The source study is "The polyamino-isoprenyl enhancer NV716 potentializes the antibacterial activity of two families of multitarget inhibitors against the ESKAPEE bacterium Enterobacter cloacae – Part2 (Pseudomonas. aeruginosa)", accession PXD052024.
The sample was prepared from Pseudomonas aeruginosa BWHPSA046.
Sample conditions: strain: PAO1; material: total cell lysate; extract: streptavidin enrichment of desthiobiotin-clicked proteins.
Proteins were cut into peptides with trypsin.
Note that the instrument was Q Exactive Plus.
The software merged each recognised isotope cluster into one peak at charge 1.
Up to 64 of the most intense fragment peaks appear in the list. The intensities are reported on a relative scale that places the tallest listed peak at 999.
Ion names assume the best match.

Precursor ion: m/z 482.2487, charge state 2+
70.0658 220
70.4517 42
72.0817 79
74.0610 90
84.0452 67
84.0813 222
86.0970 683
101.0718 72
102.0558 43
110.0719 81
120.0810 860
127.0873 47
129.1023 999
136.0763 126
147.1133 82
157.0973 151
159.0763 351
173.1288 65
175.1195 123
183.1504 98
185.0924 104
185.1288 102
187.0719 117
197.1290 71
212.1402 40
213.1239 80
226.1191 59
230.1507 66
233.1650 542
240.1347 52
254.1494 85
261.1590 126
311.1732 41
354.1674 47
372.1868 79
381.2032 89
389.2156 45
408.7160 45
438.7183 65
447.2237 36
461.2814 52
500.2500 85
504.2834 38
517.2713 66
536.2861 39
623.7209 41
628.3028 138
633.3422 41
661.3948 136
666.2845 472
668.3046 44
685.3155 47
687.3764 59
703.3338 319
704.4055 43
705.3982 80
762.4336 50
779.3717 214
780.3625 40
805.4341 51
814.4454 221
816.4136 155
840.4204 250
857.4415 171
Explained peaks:
y1 147.1133
y3 389.2156
y4 517.2713
y6 816.4136
y6^2 408.7160
b2 261.1590
b3 447.2237
b5 703.3338
y1-H2O 129.1023
y3-NH3 372.1868
y4-NH3 500.2500
y5-H2O 685.3155
a2 233.1650
Q-NH3 immonium 84.0452
K-NH3 immonium 84.0813
L/I immonium 86.0970
Q immonium 101.0718
F immonium 120.0810
Candidate: FLE[Carbamidomethyl]QQNK, favoured, 75%